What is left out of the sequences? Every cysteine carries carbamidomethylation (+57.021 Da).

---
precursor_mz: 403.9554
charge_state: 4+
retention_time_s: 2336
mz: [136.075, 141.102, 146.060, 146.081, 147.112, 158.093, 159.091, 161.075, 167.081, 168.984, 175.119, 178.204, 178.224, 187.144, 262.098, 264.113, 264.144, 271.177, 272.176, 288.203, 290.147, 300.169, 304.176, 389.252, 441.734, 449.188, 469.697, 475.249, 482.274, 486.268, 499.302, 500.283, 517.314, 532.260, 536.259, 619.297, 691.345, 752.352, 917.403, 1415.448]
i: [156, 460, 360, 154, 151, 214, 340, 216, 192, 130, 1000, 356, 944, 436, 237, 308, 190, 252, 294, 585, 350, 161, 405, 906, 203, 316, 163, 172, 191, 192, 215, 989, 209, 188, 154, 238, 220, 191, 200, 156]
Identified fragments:
y1-NH3	158.093
immonium W	159.091
y1	175.119
y2-NH3	271.177
a2	272.176
y2	288.203
b2	300.169
y3	389.252
y4-H2O	499.302
y4-NH3	500.283
y4	517.314
y9²⁺	536.259
y8-NH3	917.403
Best candidate: IWK[GG]HGECAQTIR
ID confidence: 99%
Calculated monoisotopic mass: 1611.7940 Da
Precursor mass error: -0.9 ppm
Matched intensity: 43%
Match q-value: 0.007
From protein: Phospholipase A-2-activating protein (PLAA, Q9Y263)
Residues: 257-268
Residues the ladder does not order: I1-W2, H4-A8

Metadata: Species of origin: Homo sapiens. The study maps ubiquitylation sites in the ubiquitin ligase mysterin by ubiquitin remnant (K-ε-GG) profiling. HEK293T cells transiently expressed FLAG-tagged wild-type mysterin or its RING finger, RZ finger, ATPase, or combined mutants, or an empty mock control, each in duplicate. Sample details: strain: HEK293T; material: cells; genotype: mysterin RING finger mutant (H4014N) overexpression; extract: K-ε-GG ubiquitin remnant peptide enrichment. Proteolysis was carried out with trypsin. Spectra were recorded on Orbitrap Fusion Lumos using HCD fragmentation.